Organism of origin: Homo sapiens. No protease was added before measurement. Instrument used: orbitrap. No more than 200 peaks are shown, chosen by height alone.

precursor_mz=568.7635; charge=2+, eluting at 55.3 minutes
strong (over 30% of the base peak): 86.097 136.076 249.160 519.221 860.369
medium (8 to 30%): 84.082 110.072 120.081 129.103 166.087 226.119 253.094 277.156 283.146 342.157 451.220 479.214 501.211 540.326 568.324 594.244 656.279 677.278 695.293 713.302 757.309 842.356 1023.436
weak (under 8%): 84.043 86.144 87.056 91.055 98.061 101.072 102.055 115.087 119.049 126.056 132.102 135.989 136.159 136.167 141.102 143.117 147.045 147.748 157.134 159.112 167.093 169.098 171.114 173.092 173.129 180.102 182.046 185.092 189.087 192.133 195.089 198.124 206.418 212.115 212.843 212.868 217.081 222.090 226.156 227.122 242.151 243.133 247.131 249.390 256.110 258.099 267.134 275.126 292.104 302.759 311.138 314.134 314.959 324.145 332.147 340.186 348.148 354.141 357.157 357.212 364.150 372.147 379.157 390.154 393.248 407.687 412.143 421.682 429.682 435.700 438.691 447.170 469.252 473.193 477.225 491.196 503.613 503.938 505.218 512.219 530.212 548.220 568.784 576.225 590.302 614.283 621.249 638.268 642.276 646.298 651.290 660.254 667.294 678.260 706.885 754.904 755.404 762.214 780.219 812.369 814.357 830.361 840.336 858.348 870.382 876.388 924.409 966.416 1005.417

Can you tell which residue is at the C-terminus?
F = phenylalanine.

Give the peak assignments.
Imm-L/I: 86.097
Imm-H: 110.072
Imm-F: 120.081
Imm-Y: 136.076
y1: 166.087
int. GH-CO: 167.093
int. DT-CO: 189.087
int. GH: 195.089
int. DT: 217.081
int. HH-CO: 247.131
a2: 249.160
int. HD: 253.094
y2: 267.134
int. HH: 275.126
b2: 277.156
int. YF-CO: 283.146
int. YF: 311.138
int. GHH: 332.147
int. FGH: 342.157
y6-H2O++: 348.148
int. HDT: 354.141
y6++: 357.157
y3-H2O: 364.150
int. HHD: 390.154
y7-H2O++: 421.682
b7++: 435.700
int. FGHH: 479.214
y4-H2O: 501.211
int. YFGH: 505.218
y8++: 512.219
y4: 519.221
y5-H2O: 638.268
y5: 656.279
y6-H2O: 695.293
y6: 713.302
y7-H2O: 842.356
y7: 860.369
y8-H2O: 1005.417
y8: 1023.436

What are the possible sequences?
IYFGHHDTF (high, 99%)

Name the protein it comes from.
FAST kinase domain-containing protein 3, mitochondrial (FASTKD3, Q14CZ7), residues 342 to 350.

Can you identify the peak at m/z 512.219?
Peak at m/z 512.219, assigned y8++: the last 8 residues (YFGHHDTF), charge 2+.

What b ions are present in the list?
b2 and b7.